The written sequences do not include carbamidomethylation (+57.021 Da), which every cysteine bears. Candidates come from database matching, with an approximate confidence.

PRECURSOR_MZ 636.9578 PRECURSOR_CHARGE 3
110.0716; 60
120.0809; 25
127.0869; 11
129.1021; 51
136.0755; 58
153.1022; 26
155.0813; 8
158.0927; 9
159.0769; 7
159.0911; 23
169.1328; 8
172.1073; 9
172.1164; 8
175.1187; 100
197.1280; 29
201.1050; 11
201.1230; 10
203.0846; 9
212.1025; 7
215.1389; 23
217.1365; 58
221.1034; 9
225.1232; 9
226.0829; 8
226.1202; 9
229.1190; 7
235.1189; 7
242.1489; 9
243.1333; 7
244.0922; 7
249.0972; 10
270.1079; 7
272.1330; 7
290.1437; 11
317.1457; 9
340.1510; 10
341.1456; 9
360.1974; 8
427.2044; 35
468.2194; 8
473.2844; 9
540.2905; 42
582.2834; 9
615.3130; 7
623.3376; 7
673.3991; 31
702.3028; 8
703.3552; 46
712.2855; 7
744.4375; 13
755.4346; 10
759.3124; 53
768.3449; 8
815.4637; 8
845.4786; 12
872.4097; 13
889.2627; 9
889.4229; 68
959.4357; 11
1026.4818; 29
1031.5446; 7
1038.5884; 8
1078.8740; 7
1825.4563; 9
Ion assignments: 110.0716 is Imm-H; 136.0755 is Imm-Y; 158.0927 is y1-17; 159.0911 is Imm-W; 175.1187 is y1; 217.1365 is a2; 242.1489 is int. LQ; 244.0922 is int. QD; 272.1330 is y2-18; 290.1437 is y2; 427.2044 is y3; 540.2905 is y4; 582.2834 is y8^2+; 702.3028 is y10-17^2+; 703.3552 is y5; 768.3449 is y11^2+; 872.4097 is y6-17; 889.4229 is y6; 1026.4818 is y7
Peptide matches:
#1 MLQDQEHHWYLHDR as its M+1 isotope [very likely]
Chemical formula: C84H118N26O24S; Theoretical neutral mass: 1906.8533 Da; Matched intensity: 51%; Bonds covered: 9 of 13; Protein match: Kallistatin (SERPINA4, P29622); Protein positions: 246-259; Organism: Homo sapiens; Residues whose order the peaks leave open: M1-Q3, D4-E6

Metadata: Derived from Homo sapiens. Peptides were fragmented with HCD.